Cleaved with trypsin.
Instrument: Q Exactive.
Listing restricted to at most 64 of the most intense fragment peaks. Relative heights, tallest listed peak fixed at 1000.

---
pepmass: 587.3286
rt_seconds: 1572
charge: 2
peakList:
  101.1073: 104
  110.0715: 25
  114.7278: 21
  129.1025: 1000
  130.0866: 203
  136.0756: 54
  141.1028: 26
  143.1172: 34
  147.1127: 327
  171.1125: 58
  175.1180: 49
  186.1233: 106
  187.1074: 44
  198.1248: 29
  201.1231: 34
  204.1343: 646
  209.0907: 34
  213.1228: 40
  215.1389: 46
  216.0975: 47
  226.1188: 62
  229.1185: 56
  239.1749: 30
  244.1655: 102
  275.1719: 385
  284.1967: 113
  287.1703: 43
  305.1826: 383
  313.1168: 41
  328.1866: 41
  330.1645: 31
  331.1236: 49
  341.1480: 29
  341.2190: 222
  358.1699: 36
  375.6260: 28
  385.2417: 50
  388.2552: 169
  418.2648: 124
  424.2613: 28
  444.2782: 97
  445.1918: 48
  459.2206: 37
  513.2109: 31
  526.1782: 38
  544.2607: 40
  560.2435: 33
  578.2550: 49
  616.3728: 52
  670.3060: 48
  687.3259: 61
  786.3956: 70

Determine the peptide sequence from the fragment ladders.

The precursor is at m/z 587.3286, its charge is 2+, and its neutral mass is 1172.643 Da.

For the y series, read from the C-terminus and start from water plus a proton (19.018):
y1 147.1127: +128.0949 = K
y2 204.1343: +57.0216 = G
y3 275.1719: +71.0376 = A
y4 388.2552: +113.0833 = L/I
y6 616.3728: +228.1176 = tentatively D + L/I, or E + V, order unknown
Going from the last y ion to the whole peptide (MH+): 557.28 = residues not identified by this step

b ions read from the N-terminal end; the starting point is a proton (1.007):
b? 358.1699: +357.1626 = residues not identified by this step
b? 459.2206: +101.0507 = T
b? 687.3259: +228.1053 = tentatively D + L/I, or E + V, or M + P, or N + N, order unknown
b? 786.3956: +99.0697 = V

Given the precursor mass, the b ion at 459.2206 and the y ion at 616.3728 break bonds that are 99.06 apart: V
Given the precursor mass, the b ion at 687.3259 and the y ion at 616.3728 break bonds that are 129.04 apart: E

Partial sequence: [gap 357.1626]TVEVLAGK. Read L as L or I.

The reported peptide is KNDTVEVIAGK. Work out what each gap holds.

357.1626 = KND (calculated 357.165)
The peptide's calculated mass is 1172.640 Da.

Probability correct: 99%
Fragment annotation: {"101.11": "a1", "129.10": "y1-H2O", "130.09": "y1-NH3", "147.11": "y1", "186.12": "y2-H2O", "187.11": "y2-NH3", "201.12": "internal-TV", "204.13": "y2", "226.12": "b2-NH3", "229.12": "internal-VE", "244.17": "y5(2+)", "275.17": "y3", "284.20": "internal-VIA", "313.12": "internal-NDT-H2O", "328.19": "internal-VEV", "330.16": "internal-TVE", "331.12": "internal-NDT", "341.15": "b3-NH3", "341.22": "internal-VIAG", "358.17": "b3", "388.26": "y4", "445.19": "internal-DTVE", "459.22": "b4", "616.37": "y6", "670.31": "b6-NH3", "687.33": "b6", "786.40": "b7"}